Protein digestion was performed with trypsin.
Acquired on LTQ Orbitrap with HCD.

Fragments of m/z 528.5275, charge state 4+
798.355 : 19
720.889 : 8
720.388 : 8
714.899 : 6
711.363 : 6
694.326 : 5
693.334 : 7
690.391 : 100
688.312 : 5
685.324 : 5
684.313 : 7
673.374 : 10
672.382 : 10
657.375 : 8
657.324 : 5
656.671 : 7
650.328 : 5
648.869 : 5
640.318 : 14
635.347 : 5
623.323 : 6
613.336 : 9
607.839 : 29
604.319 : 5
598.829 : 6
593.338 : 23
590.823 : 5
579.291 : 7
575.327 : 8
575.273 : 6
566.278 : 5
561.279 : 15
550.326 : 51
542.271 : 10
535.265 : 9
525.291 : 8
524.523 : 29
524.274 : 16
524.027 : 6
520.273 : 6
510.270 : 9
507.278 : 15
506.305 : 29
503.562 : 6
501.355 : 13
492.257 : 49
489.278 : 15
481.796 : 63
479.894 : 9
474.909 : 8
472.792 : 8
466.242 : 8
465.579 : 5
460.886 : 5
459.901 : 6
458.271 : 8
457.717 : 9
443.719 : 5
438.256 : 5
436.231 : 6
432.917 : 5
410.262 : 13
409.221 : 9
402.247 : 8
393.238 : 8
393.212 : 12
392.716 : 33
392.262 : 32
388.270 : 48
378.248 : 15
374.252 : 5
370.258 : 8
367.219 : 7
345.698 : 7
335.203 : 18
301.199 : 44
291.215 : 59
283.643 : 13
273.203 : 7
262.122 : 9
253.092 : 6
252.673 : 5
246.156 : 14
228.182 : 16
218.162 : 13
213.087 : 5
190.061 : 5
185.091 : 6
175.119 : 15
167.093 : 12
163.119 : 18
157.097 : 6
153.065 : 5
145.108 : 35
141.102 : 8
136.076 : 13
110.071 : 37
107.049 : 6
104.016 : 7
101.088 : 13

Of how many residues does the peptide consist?
It has 14 residues.

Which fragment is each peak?
110.071 [H immonium], 136.076 [Y immonium], 145.108 [intact tag], 157.097 [internal PS-CO], 185.091 [internal PS], 218.162 [a1], 246.156 [b1], 253.092 [internal DH], 273.203 [y1-H2O], 291.215 [y1], 345.698 [y5^2], 367.219 [y7^3], 370.258 [internal K[+144.1021]P], 374.252 [y2-H2O], 392.262 [y2], 409.221 [b2], 410.262 [internal HK[+144.1021]], 472.792 [y6-H2O^2], 481.796 [y6^2], 489.278 [y3-NH3], 492.257 [b3-H2O], 506.305 [y3], 510.270 [b3], 524.027 [p-H2O^4], 524.274 [p-NH3^4], 524.523 [p-NH3^4 M+1], 525.291 [internal DHK[+144.1021]], 550.326 [y7^2], 575.327 [y4-H2O], 593.338 [y4], 598.829 [y8-H2O^2], 607.839 [y8^2], 657.375 [y9^2], 672.382 [y5-H2O], 684.313 [b4], 690.391 [y5], 711.363 [b9^2], 798.355 [b5]

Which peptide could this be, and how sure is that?
[+144.1021]-TYTC[+71.0371]NVDHK[+144.1021]PSNTK[+144.1021]
Conf.: highly likely

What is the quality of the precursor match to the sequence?
That is an error of -1.6 ppm, since the calculated m/z is 528.5283.

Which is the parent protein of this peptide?
Immunoglobulin heavy constant gamma 2 (IGHG2, P01859), residues 80 to 93; the same sequence is also encoded elsewhere (other genes: 1).

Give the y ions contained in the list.
y1, y2, y3, y4, y5, y6, y7, y8 and y9.